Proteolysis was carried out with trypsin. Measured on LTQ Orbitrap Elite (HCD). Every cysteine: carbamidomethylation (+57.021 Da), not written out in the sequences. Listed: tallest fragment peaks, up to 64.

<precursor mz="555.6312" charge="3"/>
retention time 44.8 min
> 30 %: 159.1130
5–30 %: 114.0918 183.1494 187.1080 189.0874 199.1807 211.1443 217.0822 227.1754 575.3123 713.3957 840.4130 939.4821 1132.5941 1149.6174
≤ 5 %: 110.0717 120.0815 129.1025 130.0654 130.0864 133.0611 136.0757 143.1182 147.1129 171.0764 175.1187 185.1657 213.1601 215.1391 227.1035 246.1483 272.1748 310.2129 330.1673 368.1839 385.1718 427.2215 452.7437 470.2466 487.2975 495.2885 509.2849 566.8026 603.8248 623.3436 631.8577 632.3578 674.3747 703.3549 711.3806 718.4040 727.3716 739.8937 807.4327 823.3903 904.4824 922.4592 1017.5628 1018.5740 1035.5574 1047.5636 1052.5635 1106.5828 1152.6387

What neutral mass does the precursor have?
By the relation M = (m/z − 1.00728) × 3, M is 1663.872 Da.

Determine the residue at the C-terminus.
Asparagine, symbol N.

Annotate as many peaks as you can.
- y1, 133.0611
- y2, 246.1483
- y5, 703.3549
- y6, 840.4130
- y7, 939.4821
- y7++, 470.2466
- y8, 1052.5635
- y9, 1149.6174
- y9++, 575.3123
- y10++, 631.8577
- y12++, 739.8937
- b2, 187.1080
- y6-NH3, 823.3903
- y7-NH3, 922.4592
- y9-NH3, 1132.5941
- y9-NH3++, 566.8026
- y10-NH3++, 623.3436
- b4-H2O, 385.1718
- a2, 159.1130
- int LP-CO, 183.1494
- int IV-CO, 185.1657
- int SE-CO, 189.0874
- int LP, 211.1443
- int IV, 213.1601
- int SE, 217.0822
- int PIV, 310.2129
- int SEL, 330.1673
- int SELP, 427.2215
- int PIVHRD, 718.4040
- imm H, 110.0717

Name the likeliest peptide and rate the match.
* SVSELPIVHRDWLN | 99%

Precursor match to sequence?
Referenced to the computed m/z of 555.6300, the error is +2.1 ppm.

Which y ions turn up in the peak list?
y1, y2, y5, y6, y7, y8, y9, y10 and y12.

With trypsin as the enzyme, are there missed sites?
No cut occurred after R10, so the count is 1.

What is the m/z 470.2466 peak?
The peak at m/z 470.2466 is y7++: the last 7 residues (VHRDWLN), charge 2+.